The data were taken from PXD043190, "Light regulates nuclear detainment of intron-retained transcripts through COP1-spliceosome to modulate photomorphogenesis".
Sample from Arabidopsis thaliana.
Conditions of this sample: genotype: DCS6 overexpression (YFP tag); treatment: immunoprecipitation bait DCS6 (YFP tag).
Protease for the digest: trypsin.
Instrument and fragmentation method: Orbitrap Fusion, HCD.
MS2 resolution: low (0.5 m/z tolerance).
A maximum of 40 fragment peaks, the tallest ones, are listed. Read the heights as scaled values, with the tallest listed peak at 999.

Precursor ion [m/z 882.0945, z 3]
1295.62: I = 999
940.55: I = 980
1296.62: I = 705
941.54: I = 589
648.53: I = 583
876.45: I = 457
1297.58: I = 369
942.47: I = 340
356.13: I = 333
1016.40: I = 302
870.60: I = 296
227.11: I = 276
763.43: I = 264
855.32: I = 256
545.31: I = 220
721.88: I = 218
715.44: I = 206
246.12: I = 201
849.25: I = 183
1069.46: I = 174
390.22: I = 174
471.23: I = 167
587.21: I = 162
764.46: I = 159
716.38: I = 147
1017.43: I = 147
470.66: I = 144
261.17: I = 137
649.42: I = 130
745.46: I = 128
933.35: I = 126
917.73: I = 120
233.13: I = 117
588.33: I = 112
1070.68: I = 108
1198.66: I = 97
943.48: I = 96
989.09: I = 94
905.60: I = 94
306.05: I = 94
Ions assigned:
233.13 a2
246.12 y2
261.17 b2
390.22 b3
471.23 y9 2+
545.31 y5
648.53 y12 2+
715.44 y7
721.88 y13 2+
763.43 b7
764.46 b7 isotope
876.45 p-H2O 3+
940.55 y9
1016.40 b10
1017.43 b10 isotope
1069.46 y10
1198.66 y11
1295.62 y12
1296.62 y12 isotope
Top candidate: M[Oxidation]LEGSTQPGVWFPEEPQGIAVEAR, 0.99
Mods: oxidation on M1; Precursor error: -0.8 ppm; Intensity explained: 60%; Cleavages seen: 12 of 23; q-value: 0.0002; Neutral mass: 2643.262 Da; Termini: one end was not made by the enzyme; Residues whose order the peaks leave open: M1-L2, G4-Q7, P8-V10, P16-Q17, G18-I19, A20-E22, A23-R24